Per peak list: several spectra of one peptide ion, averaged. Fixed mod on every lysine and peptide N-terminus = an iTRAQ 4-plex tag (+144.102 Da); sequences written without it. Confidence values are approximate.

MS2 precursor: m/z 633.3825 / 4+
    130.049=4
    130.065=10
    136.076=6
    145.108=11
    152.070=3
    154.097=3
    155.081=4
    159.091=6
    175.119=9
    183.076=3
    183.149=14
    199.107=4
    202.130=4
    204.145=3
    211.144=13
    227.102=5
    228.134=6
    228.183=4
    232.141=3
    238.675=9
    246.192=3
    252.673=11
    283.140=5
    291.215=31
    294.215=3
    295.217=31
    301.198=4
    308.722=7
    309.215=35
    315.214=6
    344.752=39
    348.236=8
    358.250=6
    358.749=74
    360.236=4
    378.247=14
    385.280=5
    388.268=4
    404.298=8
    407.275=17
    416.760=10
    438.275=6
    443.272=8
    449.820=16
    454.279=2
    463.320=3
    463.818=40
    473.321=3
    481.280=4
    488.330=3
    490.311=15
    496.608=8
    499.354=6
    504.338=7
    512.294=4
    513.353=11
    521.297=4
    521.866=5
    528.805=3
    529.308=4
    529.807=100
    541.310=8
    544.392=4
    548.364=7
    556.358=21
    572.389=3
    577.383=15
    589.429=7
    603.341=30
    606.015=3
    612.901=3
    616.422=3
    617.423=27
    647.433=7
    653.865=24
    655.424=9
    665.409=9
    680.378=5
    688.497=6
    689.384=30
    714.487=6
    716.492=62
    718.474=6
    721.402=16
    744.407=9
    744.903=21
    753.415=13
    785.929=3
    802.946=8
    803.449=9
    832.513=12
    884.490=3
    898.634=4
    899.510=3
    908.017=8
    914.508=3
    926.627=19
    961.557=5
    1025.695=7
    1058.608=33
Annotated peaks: 175.119 is y1 +R, 548.364 is y3 +TK, 647.433 is y4 +V, 718.474 is y5 +A, 832.513 is y6 +N, 416.760 is y6^2+, 961.557 is y7 +E, 481.280 is y7^2+, 1058.608 is y8 +P, 529.807 is y8^2+, 603.341 is y9^2+ +F, 653.865 is y10^2+ +T, 689.384 is y11^2+ +A, 753.415 is y12^2+ +Q, 802.946 is y13^2+ +V, 908.017 is y15^2+ +PL, 232.141 is b1 +S, 504.338 is b2 +K, 252.673 is b2^2+, 617.423 is b3 +L, 309.215 is b3^2+, 716.492 is b4 +V, 358.749 is b4^2+, 407.275 is b5^2+ +P, 926.627 is b6 +L, 463.818 is b6^2+, 1025.695 is b7 +V, 513.353 is b7^2+, 577.383 is b8^2+ +Q, 612.901 is b9^2+ +A, 315.214 is y4-18^2+, 521.297 is y8-17^2+, 680.378 is y11-18^2+, 744.407 is y12-18^2+, 744.903 is y12-17^2+, 899.510 is y15-17^2+, 204.145 is a1, 589.429 is a3, 688.497 is a4, 898.634 is a6, 183.149 is internal PL-28, 199.107 is internal PE-28, 211.144 is internal PL, 227.102 is internal PE, 228.134 is internal VQ, 438.275 is internal PLVQ, 473.321 is internal VTK, 145.108 is cleaved tag, 803.449 is y13^2+ iso1
Best candidate: SKLVPLVQATFPENAVTKR (very strong, 99%)
Mods: only the fixed ones
Elemental formula: C107[13C]9H196N29[15N]3O30
Calculated mass: 2529.5008 Da
Matched intensity: 66%
Bond coverage: 17 of 18

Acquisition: Sample source (organism): Plasmodium falciparum. Spectra were acquired by HCD fragmentation.